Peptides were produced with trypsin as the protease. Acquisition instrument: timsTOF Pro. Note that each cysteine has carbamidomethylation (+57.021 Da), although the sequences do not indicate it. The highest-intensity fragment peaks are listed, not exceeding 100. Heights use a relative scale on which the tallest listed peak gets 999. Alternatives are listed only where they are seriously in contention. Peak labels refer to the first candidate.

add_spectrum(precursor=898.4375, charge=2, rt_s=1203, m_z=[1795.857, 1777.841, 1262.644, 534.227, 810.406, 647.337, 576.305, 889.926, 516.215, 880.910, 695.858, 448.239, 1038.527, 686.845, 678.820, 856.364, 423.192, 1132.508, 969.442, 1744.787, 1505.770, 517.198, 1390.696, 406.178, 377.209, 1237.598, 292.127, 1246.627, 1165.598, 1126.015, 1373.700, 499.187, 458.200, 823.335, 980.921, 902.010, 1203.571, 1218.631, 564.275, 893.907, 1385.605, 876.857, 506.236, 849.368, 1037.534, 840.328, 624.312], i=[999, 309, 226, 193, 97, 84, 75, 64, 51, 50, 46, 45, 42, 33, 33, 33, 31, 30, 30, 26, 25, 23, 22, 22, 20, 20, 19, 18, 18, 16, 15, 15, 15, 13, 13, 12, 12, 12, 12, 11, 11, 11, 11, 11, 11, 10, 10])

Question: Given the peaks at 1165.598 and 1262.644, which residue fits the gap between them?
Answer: The spacing comes out at 97.046. That corresponds to proline (P), residue mass 97.053.

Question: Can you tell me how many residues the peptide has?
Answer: A total of 15 residues.

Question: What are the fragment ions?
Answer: [(377.21, "y3+ +TTR"), (576.31, "y5+ +QA"), (647.34, "y6+ +A"), (810.41, "y7+ +Y"), (1037.53, "y9+ +NL"), (1165.60, "y10+ +Q"), (1262.64, "y11+ +P"), (1390.70, "y12+ +Q"), (695.86, "y12++"), (292.13, "b2+ +QY"), (534.23, "b4+ +NQ"), (686.85, "y12-H2O++"), (516.22, "b4-H2O+"), (517.20, "b4-NH3+"), (856.36, "b7-NH3+"), (969.44, "b8-NH3+"), (1132.51, "b9-NH3+"), (506.24, "a4+"), (889.93, "precursor-NH3++"), (1795.86, "precursor+")]

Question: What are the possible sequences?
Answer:
  QYNQPQNLYAQATTR | almost certain, 99%

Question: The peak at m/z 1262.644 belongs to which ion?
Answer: The peak at m/z 1262.644 is assigned to y11+, which represents the last 11 residues (PQNLYAQATTR), charge 1+.